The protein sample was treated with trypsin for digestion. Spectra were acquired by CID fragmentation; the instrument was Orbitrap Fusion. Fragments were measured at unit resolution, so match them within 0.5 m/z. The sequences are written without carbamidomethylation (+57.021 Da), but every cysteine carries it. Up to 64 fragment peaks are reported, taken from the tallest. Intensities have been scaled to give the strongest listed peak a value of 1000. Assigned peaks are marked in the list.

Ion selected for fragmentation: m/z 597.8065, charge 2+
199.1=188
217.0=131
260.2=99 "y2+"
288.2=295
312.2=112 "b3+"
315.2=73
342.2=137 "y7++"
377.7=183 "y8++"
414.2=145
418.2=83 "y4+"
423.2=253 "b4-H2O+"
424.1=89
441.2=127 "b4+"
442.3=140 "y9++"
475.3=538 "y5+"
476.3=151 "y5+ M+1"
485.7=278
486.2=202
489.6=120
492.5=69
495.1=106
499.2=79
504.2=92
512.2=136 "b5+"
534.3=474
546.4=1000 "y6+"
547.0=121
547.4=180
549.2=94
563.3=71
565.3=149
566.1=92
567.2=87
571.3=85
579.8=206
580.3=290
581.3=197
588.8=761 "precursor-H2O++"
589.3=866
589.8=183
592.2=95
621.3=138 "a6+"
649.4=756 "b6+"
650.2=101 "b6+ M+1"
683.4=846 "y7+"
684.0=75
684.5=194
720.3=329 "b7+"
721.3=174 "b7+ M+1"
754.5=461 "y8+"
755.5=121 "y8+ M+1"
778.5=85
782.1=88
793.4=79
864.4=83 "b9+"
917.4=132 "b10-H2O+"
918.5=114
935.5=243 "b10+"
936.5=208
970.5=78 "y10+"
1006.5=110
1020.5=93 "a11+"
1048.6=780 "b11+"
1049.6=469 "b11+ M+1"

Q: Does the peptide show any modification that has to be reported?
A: Yes, it carries cyclisation to pyroglutamate on the N-terminus.

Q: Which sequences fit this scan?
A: (-17.03)-QISEAHAGSAIK
Posterior probability: 99%